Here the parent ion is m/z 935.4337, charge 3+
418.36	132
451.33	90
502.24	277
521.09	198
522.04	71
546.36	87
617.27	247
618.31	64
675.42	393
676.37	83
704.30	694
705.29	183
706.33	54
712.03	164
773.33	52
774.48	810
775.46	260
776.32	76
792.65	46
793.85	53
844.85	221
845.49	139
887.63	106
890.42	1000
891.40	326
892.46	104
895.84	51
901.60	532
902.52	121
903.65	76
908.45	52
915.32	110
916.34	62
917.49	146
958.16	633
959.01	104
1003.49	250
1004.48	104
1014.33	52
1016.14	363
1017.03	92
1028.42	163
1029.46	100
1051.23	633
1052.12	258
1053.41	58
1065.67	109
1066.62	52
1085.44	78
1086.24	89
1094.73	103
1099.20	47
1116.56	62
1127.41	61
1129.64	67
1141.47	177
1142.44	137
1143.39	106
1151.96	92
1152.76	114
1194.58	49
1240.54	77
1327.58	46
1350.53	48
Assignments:
| m/z | ion |
|---|---|
| 502.24 | y4+ |
| 617.27 | y5+ +D |
| 704.30 | y6+ +S |
| 890.42 | y7+ +W |
| 1003.49 | y8+ +L |
| 1116.56 | y9+ +L |
| 1016.14 | y17++ |
| 1065.67 | y18++ +V |
| 418.36 | b1+ +[TMTpro]-L |
| 546.36 | b2+ +Q |
| 675.42 | b3+ +E |
| 774.48 | b4+ +V |
| 1194.58 | b8+ |
| 712.03 | b10++ +PM |
| 844.85 | b12++ +C[Trioxidation]D |
| 901.60 | b13++ +L |
| 958.16 | b14++ +L |
| 1051.23 | b15++ +W |
| 1094.73 | b16++ +S |
| 1151.96 | b17++ +D |
| 618.31 | y5+ 13C |
| 676.37 | b3+ 13C |
| 705.29 | y6+ 13C |
| 775.46 | b4+ 13C |
| 891.40 | y7+ 13C |
| 1004.48 | y8+ 13C |
Peptide matches:
1) [TMTpro]-LQEVPHEGPMC[Trioxidation]DLLWSDPDDR [fairly high, 85%]
Molecular formula: C113[13C]7H183N29[15N]2O42S2 | Precursor mass error: +1.4 ppm | Share of listed intensity explained: 69% | Residues whose order the peaks leave open: P5-G8, P9-M10, C11-D12, P18-R21

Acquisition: In terms of species, the sample is from Homo sapiens. Conditions of this sample: material: retina (macular punch inferior to fovea); mixed in multiplex: post-mortem interval 12 h and 18 h, 7 donors; fraction: high pH fraction 20% acetonitrile. Digestion enzyme: trypsin. Mass spectrometer: Orbitrap Eclipse. Fragmentation method: CID. Low-resolution MS/MS; allow 0.5 m/z on fragment masses.